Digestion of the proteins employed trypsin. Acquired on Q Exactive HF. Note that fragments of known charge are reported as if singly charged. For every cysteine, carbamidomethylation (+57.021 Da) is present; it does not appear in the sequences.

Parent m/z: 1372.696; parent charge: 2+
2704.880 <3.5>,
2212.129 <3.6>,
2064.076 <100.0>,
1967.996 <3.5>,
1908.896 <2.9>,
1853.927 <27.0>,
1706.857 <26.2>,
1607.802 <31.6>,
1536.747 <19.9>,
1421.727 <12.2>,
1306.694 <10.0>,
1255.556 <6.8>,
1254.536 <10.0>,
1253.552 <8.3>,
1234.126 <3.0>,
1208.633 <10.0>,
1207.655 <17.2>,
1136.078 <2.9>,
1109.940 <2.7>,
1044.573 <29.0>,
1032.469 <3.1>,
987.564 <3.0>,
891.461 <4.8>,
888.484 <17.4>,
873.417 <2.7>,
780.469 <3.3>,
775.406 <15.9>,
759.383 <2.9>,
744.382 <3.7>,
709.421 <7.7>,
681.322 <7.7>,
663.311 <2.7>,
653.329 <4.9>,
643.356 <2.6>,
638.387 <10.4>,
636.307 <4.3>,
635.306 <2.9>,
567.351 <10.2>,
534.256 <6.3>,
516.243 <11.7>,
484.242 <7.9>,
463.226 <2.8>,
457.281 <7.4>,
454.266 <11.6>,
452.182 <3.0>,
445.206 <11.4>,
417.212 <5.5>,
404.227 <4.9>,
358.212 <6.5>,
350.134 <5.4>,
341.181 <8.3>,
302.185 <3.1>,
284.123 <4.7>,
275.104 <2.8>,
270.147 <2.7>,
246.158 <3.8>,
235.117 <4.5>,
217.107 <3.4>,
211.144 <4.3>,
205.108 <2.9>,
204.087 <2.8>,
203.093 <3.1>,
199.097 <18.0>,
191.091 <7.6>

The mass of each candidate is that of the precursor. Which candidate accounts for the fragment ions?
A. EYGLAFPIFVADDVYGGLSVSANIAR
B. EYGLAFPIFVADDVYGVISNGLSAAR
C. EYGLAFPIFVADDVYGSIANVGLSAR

B
Matched b and y fragment ions: 17 for A, 20 for B and 17 for C.

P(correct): 0.99
Peak labels:
- internal PI, 211.144
- y2, 246.158
- b2-H2O, 275.104
- b3, 350.134
- internal FPI, 358.212
- y4, 404.227
- b4-H2O, 445.206
- internal PIFV, 457.281
- b4, 463.226
- b5-H2O, 516.243
- b5, 534.256
- a6, 653.329
- b6-H2O, 663.311
- b6, 681.322
- y8, 775.406
- y9, 888.484
- b8, 891.461
- y10, 987.564
- y11, 1044.573
- y12, 1207.655
- b11, 1208.633
- y13, 1306.694
- y14, 1421.727
- y15, 1536.747
- y16, 1607.802
- y17, 1706.857
- y18, 1853.927
- y20, 2064.076